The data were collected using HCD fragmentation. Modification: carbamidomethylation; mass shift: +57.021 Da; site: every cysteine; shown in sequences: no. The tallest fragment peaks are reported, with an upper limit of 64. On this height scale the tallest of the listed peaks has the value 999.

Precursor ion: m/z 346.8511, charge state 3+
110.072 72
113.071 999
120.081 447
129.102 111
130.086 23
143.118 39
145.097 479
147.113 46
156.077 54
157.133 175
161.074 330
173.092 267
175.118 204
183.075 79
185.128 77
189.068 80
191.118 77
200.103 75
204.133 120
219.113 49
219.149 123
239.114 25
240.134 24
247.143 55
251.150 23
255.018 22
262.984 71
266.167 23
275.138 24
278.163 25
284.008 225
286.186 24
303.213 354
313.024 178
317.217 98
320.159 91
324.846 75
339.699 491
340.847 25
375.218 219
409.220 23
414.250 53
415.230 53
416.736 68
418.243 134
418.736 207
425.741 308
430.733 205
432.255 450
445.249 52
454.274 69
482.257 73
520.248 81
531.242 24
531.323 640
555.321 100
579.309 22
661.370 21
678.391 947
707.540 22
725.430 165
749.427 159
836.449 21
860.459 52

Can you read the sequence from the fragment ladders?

The precursor ion (m/z 346.8511, charge 3+) has a neutral mass of 1037.531 Da.

y series read C-terminus first; origin at water plus a proton (19.018):
y1 175.118: +156.100 = R
y2 303.213: +128.095 = K
y3 432.255: +129.042 = E
y4 531.323: +99.068 = V
y5 678.391: +147.068 = F
y6 749.427: +71.036 = A
What remains between the final y ion and the whole peptide (MH+)? 289.11 = an unassigned stretch

These steps get as far as {289.11}AFVEKR, leaving the gaps open.

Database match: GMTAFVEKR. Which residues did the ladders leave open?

289.11 = GMT (calculated 289.110)
Calculated mass 1037.533 Da; observed 1037.531 Da.

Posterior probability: 99%
Interpreted peaks:
m/z 678.39: y(5)
m/z 531.32: y(4)
m/z 339.70: y(5)^2
m/z 145.10: internal-TA-28
m/z 432.26: y(3)
m/z 120.08: immonium F
m/z 303.21: y(2)
m/z 161.07: a(2)
m/z 425.74: y(7)^2
m/z 173.09: internal-TA
m/z 375.22: y(6)^2
m/z 175.12: y(1)
m/z 749.43: y(6)
m/z 219.15: internal-FV-28
m/z 320.16: internal-TAF
m/z 189.07: b(2)
m/z 191.12: internal-AF-28
m/z 482.26: y(8)-18^2
m/z 416.74: y(7)-18^2
m/z 247.14: internal-FV
m/z 415.23: y(3)-17
m/z 219.11: internal-AF
m/z 340.85: precursor-18^3
m/z 286.19: y(2)-17
m/z 266.17: y(4)^2
m/z 661.37: y(5)-17